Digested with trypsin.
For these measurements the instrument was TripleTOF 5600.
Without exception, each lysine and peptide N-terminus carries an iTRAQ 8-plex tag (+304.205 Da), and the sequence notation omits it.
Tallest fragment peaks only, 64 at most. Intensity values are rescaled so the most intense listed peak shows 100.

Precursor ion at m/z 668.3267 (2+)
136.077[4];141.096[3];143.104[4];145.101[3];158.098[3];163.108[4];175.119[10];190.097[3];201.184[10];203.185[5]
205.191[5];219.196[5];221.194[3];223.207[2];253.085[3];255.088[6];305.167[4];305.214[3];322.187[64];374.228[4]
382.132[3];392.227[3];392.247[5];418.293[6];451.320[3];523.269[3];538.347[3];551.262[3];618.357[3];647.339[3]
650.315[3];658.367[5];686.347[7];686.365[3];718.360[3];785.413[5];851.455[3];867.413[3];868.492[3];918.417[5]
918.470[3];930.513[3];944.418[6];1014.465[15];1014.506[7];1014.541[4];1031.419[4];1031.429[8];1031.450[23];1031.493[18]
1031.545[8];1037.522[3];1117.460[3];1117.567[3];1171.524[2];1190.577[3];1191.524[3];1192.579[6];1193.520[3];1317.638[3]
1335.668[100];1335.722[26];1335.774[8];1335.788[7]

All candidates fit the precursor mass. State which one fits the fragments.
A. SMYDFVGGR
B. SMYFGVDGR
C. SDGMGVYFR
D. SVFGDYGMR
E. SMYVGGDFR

The peptide is SMYVGGDFR (E). Matched fragment ions of the b and y series: 5 for A, 5 for B, 5 for C, 3 for D and 9 for E.

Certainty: fairly confident
Peak annotations: 175.119 [y1], 322.187 [y2], 551.262 [y5], 650.315 [y6], 944.418 [y8], 392.247 [b1], 686.347 [b3], 785.413 [b4], 1014.506 [b7], 658.367 [a3], 1335.668 [precursor], 136.077 [Imm-Y], 305.214 [whole tag]